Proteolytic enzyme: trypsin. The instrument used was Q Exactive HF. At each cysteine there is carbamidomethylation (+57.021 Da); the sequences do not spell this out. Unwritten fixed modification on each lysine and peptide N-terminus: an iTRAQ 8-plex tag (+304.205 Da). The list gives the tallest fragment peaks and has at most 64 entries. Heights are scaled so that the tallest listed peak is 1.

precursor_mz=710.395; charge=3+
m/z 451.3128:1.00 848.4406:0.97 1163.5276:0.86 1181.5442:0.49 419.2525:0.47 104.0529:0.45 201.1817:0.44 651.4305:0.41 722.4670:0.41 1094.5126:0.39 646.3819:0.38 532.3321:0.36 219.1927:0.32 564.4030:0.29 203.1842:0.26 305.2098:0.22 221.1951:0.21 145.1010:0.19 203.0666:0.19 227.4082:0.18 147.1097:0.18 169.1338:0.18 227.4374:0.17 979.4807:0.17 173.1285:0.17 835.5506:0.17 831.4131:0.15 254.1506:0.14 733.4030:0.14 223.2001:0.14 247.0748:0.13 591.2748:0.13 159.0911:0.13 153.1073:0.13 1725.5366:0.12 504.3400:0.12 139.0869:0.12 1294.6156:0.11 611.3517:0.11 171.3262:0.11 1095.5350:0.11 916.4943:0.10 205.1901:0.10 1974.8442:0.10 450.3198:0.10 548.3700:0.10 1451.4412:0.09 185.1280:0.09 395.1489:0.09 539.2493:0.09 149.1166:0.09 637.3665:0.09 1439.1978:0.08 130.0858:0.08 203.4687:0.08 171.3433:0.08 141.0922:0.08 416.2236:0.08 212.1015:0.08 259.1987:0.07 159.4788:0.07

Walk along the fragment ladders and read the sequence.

The neutral mass of the precursor (m/z 710.395, 3+) is 2128.163 Da.

y ladder (C-terminus first), start = water + proton (19.018):
y1 451.3128: +432.2950 = K(+304.21)
y2 564.4030: +113.0902 = L/I
y3 651.4305: +87.0275 = S
y4 722.4670: +71.0365 = A
y5 835.5506: +113.0836 = L/I
Interval from the last y ion to the full peptide (MH+): 1293.62 = residues left unassigned

For the b series, read from the N-terminus and start from a proton (1.007):
b1 419.2525: +418.2452 = N with the terminal +304.21
b2 532.3321: +113.0796 = L/I
b3 646.3819: +114.0498 = N
b4 733.4030: +87.0211 = S
b5 848.4406: +115.0376 = D
b6 979.4807: +131.0401 = M
b7 1094.5126: +115.0319 = D
b8 1181.5442: +87.0316 = S
b9 1294.6156: +113.0714 = L/I

NLNSDMDSILASLK is the matched peptide, and its calculated mass is 2128.166 Da. The steps do not tell L from I, so the letters chosen there are not shown by the ladders.

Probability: 0.99
Assigned peaks:
immonium M	104.0529
int(LA)	185.1280
int(SD)	203.0666
int(DM)	247.0748
intact tag	305.2098
b1	419.2525
y1	451.3128
a2	504.3400
b2	532.3321
y2	564.4030
b3	646.3819
y3	651.4305
y4	722.4670
b4	733.4030
b5-NH3	831.4131
y5	835.5506
b5	848.4406
b6	979.4807
b7	1094.5126
b8-H2O	1163.5276
b8	1181.5442
b9	1294.6156